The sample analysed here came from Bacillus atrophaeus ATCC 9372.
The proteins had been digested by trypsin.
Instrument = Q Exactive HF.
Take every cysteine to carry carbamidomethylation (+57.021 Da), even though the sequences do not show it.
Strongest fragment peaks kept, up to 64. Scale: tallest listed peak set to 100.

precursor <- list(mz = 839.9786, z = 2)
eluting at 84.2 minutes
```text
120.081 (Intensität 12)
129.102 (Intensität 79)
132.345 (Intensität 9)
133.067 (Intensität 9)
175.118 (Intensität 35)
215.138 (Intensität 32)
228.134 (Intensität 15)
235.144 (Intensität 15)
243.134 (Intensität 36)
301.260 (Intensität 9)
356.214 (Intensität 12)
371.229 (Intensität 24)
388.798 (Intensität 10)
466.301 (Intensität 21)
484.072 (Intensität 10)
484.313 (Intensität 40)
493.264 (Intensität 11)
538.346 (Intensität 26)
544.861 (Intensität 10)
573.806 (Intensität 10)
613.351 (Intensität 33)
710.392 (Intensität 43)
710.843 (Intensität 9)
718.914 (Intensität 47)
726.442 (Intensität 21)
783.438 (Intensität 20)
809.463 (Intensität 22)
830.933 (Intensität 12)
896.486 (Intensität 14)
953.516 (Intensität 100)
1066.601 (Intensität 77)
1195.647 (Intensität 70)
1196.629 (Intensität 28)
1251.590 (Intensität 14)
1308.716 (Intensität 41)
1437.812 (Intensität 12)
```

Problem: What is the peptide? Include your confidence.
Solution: IEKLELGSVGDIIHR, near certain, 99%

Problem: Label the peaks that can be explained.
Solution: 175.118 y1 | 538.346 y4 | 710.392 y6 | 809.463 y7 | 896.486 y8 | 953.516 y9 | 1066.601 y10 | 1195.647 y11 | 1308.716 y12 | 718.914 y13++ | 783.438 y14++ | 243.134 b2 | 371.229 b3 | 484.313 b4 | 613.351 b5 | 726.442 b6 | 466.301 b4-H2O | 215.138 a2